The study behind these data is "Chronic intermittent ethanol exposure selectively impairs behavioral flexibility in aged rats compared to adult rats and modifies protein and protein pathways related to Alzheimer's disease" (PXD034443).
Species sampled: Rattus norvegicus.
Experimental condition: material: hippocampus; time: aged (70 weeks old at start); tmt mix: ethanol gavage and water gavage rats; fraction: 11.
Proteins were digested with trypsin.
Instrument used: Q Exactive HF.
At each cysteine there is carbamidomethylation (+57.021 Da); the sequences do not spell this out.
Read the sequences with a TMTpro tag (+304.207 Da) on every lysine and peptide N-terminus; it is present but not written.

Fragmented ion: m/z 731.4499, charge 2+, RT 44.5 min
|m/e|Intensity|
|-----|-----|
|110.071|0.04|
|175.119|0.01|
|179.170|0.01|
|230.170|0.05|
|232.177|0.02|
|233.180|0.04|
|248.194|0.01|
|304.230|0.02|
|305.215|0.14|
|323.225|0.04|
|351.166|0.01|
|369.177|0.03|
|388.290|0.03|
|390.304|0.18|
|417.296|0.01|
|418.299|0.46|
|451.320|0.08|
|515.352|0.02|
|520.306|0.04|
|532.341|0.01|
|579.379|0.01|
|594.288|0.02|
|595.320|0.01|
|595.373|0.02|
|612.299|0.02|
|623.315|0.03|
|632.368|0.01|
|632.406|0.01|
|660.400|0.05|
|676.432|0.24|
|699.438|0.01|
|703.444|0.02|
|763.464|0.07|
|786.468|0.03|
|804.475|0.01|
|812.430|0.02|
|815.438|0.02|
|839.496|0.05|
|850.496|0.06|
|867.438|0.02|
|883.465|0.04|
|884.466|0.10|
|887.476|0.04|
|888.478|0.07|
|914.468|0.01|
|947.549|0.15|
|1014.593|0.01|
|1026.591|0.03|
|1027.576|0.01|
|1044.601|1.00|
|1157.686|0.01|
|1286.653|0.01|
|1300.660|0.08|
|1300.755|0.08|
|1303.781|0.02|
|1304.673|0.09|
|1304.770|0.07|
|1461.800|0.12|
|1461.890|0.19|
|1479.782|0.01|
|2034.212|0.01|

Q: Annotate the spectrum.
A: 451.320: y1+ | 579.379: y2+ | 676.432: y3+ | 763.464: y4+ | 850.496: y5+ | 947.549: y6+ | 1044.601: y7+ | 418.299: b1+ | 515.352: b2+ | 699.438: b4+ | 786.468: b5+ | 1026.591: y7-H2O+ | 1027.576: y7-NH3+ | 390.304: a1+ | 1461.890: precursor+ | 369.177: int. PPSS | 594.288: int. PPSSPQ | 305.215: cleaved tag

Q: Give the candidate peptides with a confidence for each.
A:
1. LPPSSPQK (prob. 99%)

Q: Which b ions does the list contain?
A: b1, b2, b4 and b5.

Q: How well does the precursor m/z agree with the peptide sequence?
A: Expected m/z 731.4497; deviation +0.3 ppm.

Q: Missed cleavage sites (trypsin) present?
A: No site was missed.